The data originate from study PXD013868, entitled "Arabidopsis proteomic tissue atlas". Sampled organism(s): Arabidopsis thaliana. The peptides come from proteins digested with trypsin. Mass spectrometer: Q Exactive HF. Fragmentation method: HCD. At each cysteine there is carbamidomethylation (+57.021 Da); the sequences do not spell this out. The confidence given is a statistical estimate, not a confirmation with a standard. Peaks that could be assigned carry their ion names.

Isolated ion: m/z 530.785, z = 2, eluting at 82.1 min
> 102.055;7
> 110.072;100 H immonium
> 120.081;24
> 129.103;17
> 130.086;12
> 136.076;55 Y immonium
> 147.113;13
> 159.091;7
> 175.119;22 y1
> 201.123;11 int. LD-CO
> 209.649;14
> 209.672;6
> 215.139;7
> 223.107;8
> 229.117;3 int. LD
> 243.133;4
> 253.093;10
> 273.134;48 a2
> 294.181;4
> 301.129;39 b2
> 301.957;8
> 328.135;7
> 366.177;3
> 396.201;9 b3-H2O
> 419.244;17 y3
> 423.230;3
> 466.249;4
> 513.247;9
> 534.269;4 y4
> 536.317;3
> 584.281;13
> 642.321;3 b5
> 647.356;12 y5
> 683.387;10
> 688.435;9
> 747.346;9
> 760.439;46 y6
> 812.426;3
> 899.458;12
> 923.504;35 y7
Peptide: HYLLDLMR - 0.99
PTMs: none | Calculated monoisotopic mass: 1059.5535 Da | Explained intensity: 64% | Backbone bonds with an ion: 6 of 7 | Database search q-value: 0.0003 | Residues whose order the peaks leave open: L6-M7
Another precursor seems to contribute: YSEFLTFR (2+, m/z 531.77): 536.317 [y4]; 683.387 [y5]; 812.426 [y6]; 899.458 [y7]